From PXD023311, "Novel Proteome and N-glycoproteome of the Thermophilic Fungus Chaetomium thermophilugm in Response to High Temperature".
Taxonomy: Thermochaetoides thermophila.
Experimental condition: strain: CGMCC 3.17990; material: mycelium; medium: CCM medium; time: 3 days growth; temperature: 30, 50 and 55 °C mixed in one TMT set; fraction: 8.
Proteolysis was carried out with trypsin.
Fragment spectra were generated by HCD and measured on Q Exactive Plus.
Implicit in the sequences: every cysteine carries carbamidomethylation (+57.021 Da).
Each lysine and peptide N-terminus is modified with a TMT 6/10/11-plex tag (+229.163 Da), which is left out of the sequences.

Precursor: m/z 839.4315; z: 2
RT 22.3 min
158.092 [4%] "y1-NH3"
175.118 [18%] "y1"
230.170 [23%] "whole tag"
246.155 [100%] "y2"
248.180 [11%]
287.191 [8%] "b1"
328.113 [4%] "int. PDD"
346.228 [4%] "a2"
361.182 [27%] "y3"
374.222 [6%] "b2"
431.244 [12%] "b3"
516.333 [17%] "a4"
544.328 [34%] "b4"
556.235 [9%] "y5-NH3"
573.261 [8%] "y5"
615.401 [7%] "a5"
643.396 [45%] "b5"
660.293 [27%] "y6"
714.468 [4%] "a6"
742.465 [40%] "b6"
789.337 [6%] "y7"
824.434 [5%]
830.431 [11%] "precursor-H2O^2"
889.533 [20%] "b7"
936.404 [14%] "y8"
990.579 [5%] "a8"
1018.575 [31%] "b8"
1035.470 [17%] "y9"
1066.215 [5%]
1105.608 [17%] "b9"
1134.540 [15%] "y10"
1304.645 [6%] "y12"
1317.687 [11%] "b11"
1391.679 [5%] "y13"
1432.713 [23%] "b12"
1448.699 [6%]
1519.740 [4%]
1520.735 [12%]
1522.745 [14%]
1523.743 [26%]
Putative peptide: GSGIVVFESPDDAR
Estimated confidence: confident, 99%
Modifications: only the fixed ones
Formula: C70[13C]4H117N18[15N]O25
Calculated monoisotopic mass: 1676.8573 Da
Explained intensity: 88%
Backbone bonds with an ion: 12 of 13
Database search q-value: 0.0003
Protein's organism: Chaetomium thermophilum
Measured neutral mass: 1676.848 Da